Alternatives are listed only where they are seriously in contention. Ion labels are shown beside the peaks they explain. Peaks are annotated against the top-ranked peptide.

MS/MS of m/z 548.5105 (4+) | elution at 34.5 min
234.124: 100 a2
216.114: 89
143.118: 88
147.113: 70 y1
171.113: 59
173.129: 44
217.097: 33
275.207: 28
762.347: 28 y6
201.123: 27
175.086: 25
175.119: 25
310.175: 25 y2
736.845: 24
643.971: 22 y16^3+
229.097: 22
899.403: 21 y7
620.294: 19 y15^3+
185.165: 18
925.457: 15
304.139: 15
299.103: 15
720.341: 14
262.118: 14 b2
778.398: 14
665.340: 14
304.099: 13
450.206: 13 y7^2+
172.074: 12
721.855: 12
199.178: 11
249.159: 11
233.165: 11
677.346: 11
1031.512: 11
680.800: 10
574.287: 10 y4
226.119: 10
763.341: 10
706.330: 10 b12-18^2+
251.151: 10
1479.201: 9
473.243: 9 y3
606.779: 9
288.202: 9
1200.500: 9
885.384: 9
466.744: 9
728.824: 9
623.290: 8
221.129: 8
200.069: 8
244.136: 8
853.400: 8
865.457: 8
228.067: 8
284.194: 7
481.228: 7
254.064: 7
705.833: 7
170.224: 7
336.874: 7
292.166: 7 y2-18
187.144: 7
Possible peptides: {"NFASRPYTFHAHGMTYYK": 0.90}
Molecular formula: C102H139N27O26S
Calculated monoisotopic mass: 2190.0105 Da
Mass error: +1.1 ppm
Explained intensity: 29%
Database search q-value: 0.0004
Source protein: ferroxidase (CP, A0A3Q1NJB1)
Residues: 111-128
Observed mass: 2190.013 Da

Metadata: Organism(s): Bos taurus. Sample conditions: material: anterior pituitary; time: 21 weeks of age. The enzyme used for digestion was trypsin. Which instrument and fragmentation? Q Exactive HF and HCD.